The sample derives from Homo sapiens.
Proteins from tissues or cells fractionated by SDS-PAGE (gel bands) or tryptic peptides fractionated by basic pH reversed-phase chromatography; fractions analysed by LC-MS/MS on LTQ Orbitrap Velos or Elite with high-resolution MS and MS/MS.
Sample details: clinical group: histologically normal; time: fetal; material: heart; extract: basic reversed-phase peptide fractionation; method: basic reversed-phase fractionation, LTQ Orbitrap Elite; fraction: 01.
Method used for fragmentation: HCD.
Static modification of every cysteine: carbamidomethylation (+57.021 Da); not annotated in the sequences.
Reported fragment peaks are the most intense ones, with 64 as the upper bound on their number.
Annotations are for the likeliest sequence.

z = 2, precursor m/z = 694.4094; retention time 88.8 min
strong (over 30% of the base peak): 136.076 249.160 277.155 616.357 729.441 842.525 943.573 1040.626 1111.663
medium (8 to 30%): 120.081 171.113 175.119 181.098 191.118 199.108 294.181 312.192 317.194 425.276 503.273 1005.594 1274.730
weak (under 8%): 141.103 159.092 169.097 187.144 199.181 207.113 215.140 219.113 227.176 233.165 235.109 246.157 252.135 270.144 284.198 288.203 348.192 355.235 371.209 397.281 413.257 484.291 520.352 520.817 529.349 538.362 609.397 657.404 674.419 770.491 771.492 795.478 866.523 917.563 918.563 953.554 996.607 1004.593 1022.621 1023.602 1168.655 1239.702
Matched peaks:
175.119: y1 +R
246.157: y2 +A
317.194: y3 +A
503.273: y4 +W
616.357: y5 +L
729.441: y6 +L
842.525: y7 +I
943.573: y8 +T
1040.626: y9 +P
520.817: y9 2+
1111.663: y10 +A
1274.730: y11 +Y
277.155: b2 +LY
348.192: b3 +A
413.257: y7-NH3 2+
1022.621: y9-H2O
1023.602: y9-NH3
249.160: a2
141.103: internal-AP-CO
169.097: internal-AP
171.113: internal-PT-CO
181.098: internal-PT-H2O
187.144: internal-TI-CO
199.108: internal-PT
199.181: internal-IL-CO
207.113: internal-YA-CO
215.140: internal-TI
227.176: internal-IL
235.109: internal-YA
252.135: internal-APT-H2O
270.144: internal-APT
294.181: internal-PTI-H2O
312.192: internal-PTI
371.209: internal-LWA
425.276: internal-PTIL
484.291: internal-LLWA
538.362: internal-PTILL
136.076: immonium Y
159.092: immonium W
Proposed peptide: LYAPTILLWAAR
Match confidence: confident
Other contenders: n/a
Molecular formula: C68H106N16O15
Error: +1.4 ppm
Intensity explained: 86%
Protein: Alpha-fetoprotein (AFP, P02771)
Protein positions: 173-184
Organism: Homo sapiens
Neutral mass: 1386.804 Da
Order not shown by the fragments: none